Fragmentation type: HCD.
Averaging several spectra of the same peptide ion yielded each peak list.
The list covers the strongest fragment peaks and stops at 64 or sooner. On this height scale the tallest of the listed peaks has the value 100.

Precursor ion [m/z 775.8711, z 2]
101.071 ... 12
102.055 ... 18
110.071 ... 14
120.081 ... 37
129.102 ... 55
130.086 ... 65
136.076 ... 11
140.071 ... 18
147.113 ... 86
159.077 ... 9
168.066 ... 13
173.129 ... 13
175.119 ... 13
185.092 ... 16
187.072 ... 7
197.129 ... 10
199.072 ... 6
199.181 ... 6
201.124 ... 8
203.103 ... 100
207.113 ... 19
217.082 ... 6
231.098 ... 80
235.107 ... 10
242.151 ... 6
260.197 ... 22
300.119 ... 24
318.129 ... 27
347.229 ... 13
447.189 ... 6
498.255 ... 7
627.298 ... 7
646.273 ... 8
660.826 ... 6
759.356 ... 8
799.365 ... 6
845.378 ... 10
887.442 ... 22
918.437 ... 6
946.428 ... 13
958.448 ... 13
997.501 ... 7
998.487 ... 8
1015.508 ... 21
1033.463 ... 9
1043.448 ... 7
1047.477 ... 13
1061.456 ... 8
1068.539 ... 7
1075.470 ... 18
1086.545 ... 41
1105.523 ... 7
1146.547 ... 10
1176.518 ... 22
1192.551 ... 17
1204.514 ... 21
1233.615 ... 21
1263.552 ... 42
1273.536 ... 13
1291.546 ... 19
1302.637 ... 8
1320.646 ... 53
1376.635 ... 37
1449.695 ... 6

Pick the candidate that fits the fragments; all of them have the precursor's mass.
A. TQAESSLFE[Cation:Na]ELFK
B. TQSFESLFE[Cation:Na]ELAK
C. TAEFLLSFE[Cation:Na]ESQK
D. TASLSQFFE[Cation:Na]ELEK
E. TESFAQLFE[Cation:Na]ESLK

E = TESFAQLFE[Cation:Na]ESLK.

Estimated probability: 99%
Fragment ions: {"203.103": "a2", "147.113": "y1", "231.098": "b2", "130.086": "y1-NH3", "129.102": "y1-H2O", "1320.646": "y11", "1263.552": "a11", "1086.545": "y9", "120.081": "immonium F", "318.129": "b3", "300.119": "b3-H2O", "1176.518": "a10", "260.197": "y2", "887.442": "y7", "1204.514": "b10", "1015.508": "y8", "1233.615": "y10", "1291.546": "b11", "207.113": "int(SF-CO)", "1075.470": "b9", "102.055": "immonium E", "347.229": "y3", "173.129": "int(SL-CO)", "1047.477": "a9", "1273.536": "b11-H2O", "101.071": "immonium Q", "235.107": "int(SF)", "1302.637": "y11-H2O", "998.487": "y8-NH3", "201.124": "int(SL)", "627.298": "y5", "997.501": "y8-H2O", "1068.539": "y9-H2O", "217.082": "int(ES)", "199.072": "int(ES-H2O)", "660.826": "y11++", "447.189": "b4-H2O", "242.151": "int(QL)", "1449.695": "y12"}